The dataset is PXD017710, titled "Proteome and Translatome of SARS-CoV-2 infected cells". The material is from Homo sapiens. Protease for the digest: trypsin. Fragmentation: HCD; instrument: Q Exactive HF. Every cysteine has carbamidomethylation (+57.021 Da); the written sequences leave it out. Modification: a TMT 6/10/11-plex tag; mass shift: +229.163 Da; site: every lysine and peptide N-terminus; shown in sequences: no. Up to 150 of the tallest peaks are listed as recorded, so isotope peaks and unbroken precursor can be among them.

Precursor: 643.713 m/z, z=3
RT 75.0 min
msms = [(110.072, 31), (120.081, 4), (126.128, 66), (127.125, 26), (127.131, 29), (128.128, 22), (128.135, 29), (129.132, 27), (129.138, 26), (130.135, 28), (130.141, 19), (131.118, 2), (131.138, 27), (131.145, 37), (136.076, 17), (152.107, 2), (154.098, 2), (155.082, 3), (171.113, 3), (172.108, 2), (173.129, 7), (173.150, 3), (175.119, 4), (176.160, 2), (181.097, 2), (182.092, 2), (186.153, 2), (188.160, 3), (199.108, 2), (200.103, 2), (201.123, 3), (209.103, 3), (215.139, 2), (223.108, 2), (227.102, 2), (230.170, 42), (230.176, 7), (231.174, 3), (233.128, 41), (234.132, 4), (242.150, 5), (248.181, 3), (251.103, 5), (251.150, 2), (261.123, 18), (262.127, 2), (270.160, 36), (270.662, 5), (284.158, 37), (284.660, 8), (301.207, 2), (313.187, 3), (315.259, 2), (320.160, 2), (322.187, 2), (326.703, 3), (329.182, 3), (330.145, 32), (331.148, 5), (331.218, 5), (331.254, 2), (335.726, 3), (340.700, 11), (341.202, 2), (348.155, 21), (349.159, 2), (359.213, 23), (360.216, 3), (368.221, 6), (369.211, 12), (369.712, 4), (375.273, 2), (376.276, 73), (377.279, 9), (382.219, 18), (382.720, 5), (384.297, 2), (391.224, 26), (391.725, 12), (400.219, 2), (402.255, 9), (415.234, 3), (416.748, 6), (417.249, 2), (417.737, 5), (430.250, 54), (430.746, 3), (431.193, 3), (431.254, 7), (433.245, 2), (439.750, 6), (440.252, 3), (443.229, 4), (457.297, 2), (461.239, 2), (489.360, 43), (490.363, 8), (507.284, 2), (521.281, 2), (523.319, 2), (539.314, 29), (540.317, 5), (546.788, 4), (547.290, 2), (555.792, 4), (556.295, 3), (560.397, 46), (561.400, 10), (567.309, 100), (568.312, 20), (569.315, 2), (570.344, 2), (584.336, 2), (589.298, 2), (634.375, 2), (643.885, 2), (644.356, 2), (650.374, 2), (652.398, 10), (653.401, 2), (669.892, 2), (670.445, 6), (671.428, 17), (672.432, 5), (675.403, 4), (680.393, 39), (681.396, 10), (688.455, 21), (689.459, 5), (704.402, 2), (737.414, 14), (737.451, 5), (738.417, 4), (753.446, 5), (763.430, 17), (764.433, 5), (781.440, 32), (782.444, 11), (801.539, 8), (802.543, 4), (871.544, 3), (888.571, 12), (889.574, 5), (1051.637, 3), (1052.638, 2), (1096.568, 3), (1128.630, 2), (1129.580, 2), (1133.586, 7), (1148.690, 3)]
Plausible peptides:
1. EAHLTPYSLQAIK (high)
Formula: C83[13C]8H147N19[15N]2O24; Theoretical neutral mass: 1928.1137 Da; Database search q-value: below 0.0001; Protein's organism: Homo sapiens; Stretches of unproven order: none
Ions assigned:
ion	m/z
immonium H	110.072
tag reporter	126.128
tag reporter	127.125
tag reporter	127.131
tag reporter	128.128
tag reporter	128.135
tag reporter	129.132
tag reporter	129.138
tag reporter	130.135
tag reporter	130.141
tag reporter	131.138
tag reporter	131.145
immonium Y	136.076
int TP-CO	171.113
int QA-CO	172.108
int SL-CO	173.129
int TP-H2O	181.097
int TP	199.108
int QA	200.103
int SL	201.123
int AH	209.103
int LT	215.139
int YS-CO	223.108
whole tag	230.170
whole tag iso1	231.174
int PY-CO	233.128
int PY-CO iso1	234.132
int LQ	242.150
int YS	251.103
int HL	251.150
int PY	261.123
int PY iso1	262.127
b3 2+	284.158
b3 2+ iso1	284.660
int LQA	313.187
int AHL	322.187
int SLQ	329.182
int PYS-H2O	330.145
int PYS-H2O iso1	331.148
a1	331.218
b4 2+	340.700
b4 2+ iso1	341.202
int PYS	348.155
int PYS iso1	349.159
b1	359.213
b1 iso1	360.216
y1	376.276
y1 iso1	377.279
b5-H2O 2+	382.219
b5-H2O 2+ iso1	382.720
b5 2+	391.224
b5 2+ iso1	391.725
int SLQA	400.219
a2	402.255
b2	430.250
b6-H2O 2+	430.746
b2 iso1	431.254
b6 2+	439.750
b6 2+ iso1	440.252
int PYSL	461.239
y2	489.360
y2 iso1	490.363
b7 2+	521.281
a3	539.314
a3 iso1	540.317
b8-H2O 2+	555.792
b8-H2O 2+ iso1	556.295
y3	560.397
y3 iso1	561.400
b3	567.309
b3 iso1	568.312
b3 iso2	569.315
int PYSLQ	589.298
a4	652.398
a4 iso1	653.401
y4-H2O	670.445
y4-NH3	671.428
y4-NH3 iso1	672.432
b4	680.393
b4 iso1	681.396
y4	688.455
y4 iso1	689.459
a5	753.446
b5-H2O	763.430
b5-H2O iso1	764.433
b5	781.440
b5 iso1	782.444
y5	801.539
y5 iso1	802.543
y6-NH3	871.544
y6	888.571
y6 iso1	889.574
y7	1051.637
y7 iso1	1052.638
y8	1148.690